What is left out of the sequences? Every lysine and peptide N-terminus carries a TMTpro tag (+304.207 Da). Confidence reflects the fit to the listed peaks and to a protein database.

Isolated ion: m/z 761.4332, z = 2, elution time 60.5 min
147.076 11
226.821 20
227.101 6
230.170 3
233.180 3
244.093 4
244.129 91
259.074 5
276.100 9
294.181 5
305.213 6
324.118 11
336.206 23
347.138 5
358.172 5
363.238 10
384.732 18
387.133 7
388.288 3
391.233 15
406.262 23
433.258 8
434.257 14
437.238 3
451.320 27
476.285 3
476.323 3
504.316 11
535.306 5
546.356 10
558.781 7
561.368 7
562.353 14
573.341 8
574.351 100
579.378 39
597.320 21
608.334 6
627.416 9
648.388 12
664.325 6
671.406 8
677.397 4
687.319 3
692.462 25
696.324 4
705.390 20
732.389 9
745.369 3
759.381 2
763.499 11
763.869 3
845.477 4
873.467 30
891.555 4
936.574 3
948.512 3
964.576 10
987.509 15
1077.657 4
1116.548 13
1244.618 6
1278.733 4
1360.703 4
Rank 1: TPAPPPVLSNPQ (near certain, 99%)
Formula: C63[13C]7H113N15[15N]2O20
Mass error: -0.3 ppm
Explained intensity: 40%
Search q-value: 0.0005
Protein match: Uncharacterized protein (Bd1881, Q6MLX2)
Protein's organism: Bdellovibrio bacteriovorus
Measured neutral mass: 1520.852 Da
Stretches of unproven order: P2-A3, P5-V7
Marked peaks:
147.076 11 y1
226.821 20 unassigned
227.101 6 y2-NH3
230.170 3 unassigned
233.180 3 unassigned
244.093 4 unassigned
244.129 91 y2
259.074 5 unassigned
276.100 9 unassigned
294.181 5 internal PPV
305.213 6 tag ion
324.118 11 unassigned
336.206 23 unassigned
347.138 5 unassigned
358.172 5 y3
363.238 10 unassigned
384.732 18 unassigned
387.133 7 unassigned
388.288 3 unassigned
391.233 15 internal PPPV
406.262 23 b1
433.258 8 unassigned
434.257 14 unassigned
437.238 3 unassigned
451.320 27 unassigned
476.285 3 unassigned
476.323 3 unassigned
504.316 11 internal PPPVL
535.306 5 unassigned
546.356 10 a3
558.781 7 unassigned
561.368 7 unassigned
562.353 14 unassigned
573.341 8 unassigned
574.351 100 b3
579.378 39 unassigned
597.320 21 unassigned
608.334 6 unassigned
627.416 9 unassigned
648.388 12 unassigned
664.325 6 unassigned
671.406 8 b4
677.397 4 unassigned
687.319 3 unassigned
692.462 25 unassigned
696.324 4 unassigned
705.390 20 unassigned
732.389 9 unassigned
745.369 3 unassigned
759.381 2 unassigned
763.499 11 unassigned
763.869 3 unassigned
845.477 4 unassigned
873.467 30 unassigned
891.555 4 unassigned
936.574 3 unassigned
948.512 3 y9
964.576 10 b7
987.509 15 unassigned
1077.657 4 b8
1116.548 13 unassigned
1244.618 6 unassigned
1278.733 4 b10
1360.703 4 unassigned
Probable co-eluting peptide: EYYLNEQM[+15.9949]QAIQK [z=3] - 451.32 y1; 579.38 y2; 597.32 b2; 692.46 y3; 763.50 y4; 873.47 b4; 891.56 y5; 987.51 b5; 1116.55 b6

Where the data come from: The sample was sourced from Bdellovibrio bacteriovorus HD100. Sample conditions: strain: HD100 and K-12 MG1655; material: cell pellet; genotype: wild type; medium: Ca/HEPES buffer. The peptides result from digestion with trypsin. For these measurements the instrument was Orbitrap Fusion Lumos.